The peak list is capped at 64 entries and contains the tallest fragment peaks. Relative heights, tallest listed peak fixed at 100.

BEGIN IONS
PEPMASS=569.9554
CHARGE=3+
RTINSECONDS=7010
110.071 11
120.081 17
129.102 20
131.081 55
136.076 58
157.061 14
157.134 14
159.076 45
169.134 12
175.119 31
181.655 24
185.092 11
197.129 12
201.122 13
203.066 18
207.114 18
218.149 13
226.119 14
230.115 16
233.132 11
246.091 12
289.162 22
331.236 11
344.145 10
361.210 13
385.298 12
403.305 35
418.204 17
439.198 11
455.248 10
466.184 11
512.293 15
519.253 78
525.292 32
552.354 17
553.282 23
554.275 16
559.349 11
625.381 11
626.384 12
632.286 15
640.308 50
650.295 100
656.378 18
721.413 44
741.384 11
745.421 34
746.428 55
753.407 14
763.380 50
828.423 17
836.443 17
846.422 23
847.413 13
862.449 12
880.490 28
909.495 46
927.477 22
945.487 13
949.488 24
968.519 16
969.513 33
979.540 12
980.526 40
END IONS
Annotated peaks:
mz,ion
175.119,y_1
203.066,b_2
289.162,y_2
418.204,y_3
519.253,y_4
632.286,y_5-18
650.295,y_5
741.384,b_7-18
753.407,y_13^2
763.380,y_6
828.423,b_8-18
846.422,b_8
862.449,y_7
927.477,b_9-18
945.487,b_9
949.488,y_8
Peptide call: SDTVDKISVLMTENR
P(correct): 99%
Modified residues: none; Chemical formula: C70H122N20O27S; Mass error: -3.8 ppm; Matched intensity: 31%; Backbone bonds with an ion: 9 of 14; Source protein: Conserved protein (Rv2406c, P71737); Location: 85-99; Protein's organism: Mycobacterium tuberculosis; Measured neutral mass: 1706.844 Da; Order not fixed by the main ion series: S1-D2, T3-I7
Probably co-isolated: SAAYWDILAK/2 at m/z 569.30, with b_2 159.076, y_2 218.149, b_3 230.115, y_3 331.236, y_5 559.349, y_6 745.421

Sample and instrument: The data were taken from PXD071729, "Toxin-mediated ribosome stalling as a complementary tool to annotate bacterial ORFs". The material is from Mycobacterium tuberculosis H37Rv. The proteins underwent trypsin digestion. MS/MS acquired on Orbitrap Eclipse.